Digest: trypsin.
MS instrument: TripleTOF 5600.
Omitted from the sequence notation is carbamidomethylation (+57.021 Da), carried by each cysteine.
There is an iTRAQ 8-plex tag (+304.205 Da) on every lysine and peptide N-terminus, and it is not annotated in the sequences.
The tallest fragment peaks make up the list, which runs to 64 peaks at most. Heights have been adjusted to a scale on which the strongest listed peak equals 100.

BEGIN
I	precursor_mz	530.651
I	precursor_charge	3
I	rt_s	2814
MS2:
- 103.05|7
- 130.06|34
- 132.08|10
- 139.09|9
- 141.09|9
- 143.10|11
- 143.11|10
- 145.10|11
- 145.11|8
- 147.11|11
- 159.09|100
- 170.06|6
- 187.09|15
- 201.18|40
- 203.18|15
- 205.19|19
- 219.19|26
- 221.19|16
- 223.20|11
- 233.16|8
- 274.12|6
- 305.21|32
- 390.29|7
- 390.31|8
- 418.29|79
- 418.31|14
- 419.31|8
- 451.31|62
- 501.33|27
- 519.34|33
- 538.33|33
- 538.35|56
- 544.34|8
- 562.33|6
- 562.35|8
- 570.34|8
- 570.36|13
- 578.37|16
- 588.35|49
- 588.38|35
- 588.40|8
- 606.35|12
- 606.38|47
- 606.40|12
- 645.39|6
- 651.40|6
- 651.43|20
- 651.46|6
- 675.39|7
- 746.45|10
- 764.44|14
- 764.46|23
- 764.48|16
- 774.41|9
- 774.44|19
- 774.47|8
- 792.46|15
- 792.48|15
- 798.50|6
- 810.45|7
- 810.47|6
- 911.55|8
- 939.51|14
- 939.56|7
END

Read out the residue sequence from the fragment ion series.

The precursor has m/z 530.651 and charge 3+, which gives a neutral mass of 1588.931 Da.

y ladder, read from the C-terminal end, beginning with water plus a proton (19.018):
y1 451.31: +432.29 = K(+304.21)
y2 538.35: +87.04 = S
y3 651.43: +113.08 = L/I
y4 798.50: +147.07 = F
Interval from the last y ion to the full peptide (MH+): 791.44 = an unassigned stretch

The b series goes from the N-terminus, and its starting value is a proton (1.007):
b1 418.29: +417.28 = L/I with the terminal +304.21
b2 519.34: +101.05 = T
b3 606.38: +87.04 = S
b4 792.46: +186.08 = W
b5 939.51: +147.05 = F
Spacing between the final b ion and MH+ minus water: 632.42 = an unassigned stretch

The matching sequence is ITSWFLSK, which has a calculated mass of 1588.944 Da. Telling L from I takes more than these masses.

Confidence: near certain
Assignments: [(451.31, "y1 +K"), (538.35, "y2 +S"), (651.43, "y3 +L"), (798.50, "y4 +F"), (418.29, "b1 +I"), (519.34, "b2 +T"), (606.38, "b3 +S"), (792.46, "b4 +W"), (939.51, "b5 +F"), (501.33, "b2-H2O"), (588.38, "b3-H2O"), (774.44, "b4-H2O"), (578.37, "a3"), (159.09, "immonium W"), (305.21, "whole tag")]